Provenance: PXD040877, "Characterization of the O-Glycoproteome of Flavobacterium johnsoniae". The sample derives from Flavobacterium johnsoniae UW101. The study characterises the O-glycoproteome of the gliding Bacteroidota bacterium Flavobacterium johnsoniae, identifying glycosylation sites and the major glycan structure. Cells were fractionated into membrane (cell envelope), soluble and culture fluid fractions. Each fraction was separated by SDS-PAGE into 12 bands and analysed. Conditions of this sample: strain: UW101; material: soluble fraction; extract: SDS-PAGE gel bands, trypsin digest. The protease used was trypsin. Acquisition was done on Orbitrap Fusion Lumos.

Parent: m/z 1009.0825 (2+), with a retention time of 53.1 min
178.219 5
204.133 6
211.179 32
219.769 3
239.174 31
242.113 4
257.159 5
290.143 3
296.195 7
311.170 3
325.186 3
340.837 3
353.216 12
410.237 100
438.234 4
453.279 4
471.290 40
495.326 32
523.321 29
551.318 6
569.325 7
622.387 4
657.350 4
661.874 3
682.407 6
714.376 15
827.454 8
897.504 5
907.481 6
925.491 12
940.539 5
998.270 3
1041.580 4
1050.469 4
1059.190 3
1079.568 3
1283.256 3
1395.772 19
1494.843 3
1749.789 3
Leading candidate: (+26)-VLGGGIVPGSLTLLGGEPGIGK
Estimated probability: 0.90
Other contenders: nothing close
Calculated monoisotopic mass: 2016.1619 Da
Source protein: DNA repair protein RadA (radA, A5FLR3)
Residues: 83-104
Organism: Flavobacterium johnsoniae
Neutral mass: 2016.150 Da
Fragment matches: 204.133 (y2) | 471.290 (y5) | 657.350 (y7) | 714.376 (y8) | 827.454 (y9) | 940.539 (y10) | 1041.580 (y11) | 1395.772 (y15) | 1494.843 (y16) | 239.174 (b2) | 296.195 (b3) | 353.216 (b4) | 410.237 (b5) | 523.321 (b6) | 622.387 (b7) | 569.325 (y12-NH3^2+) | 211.179 (a2) | 495.326 (a6) | 242.113 (int. PGS) | 325.186 (int. PGIG)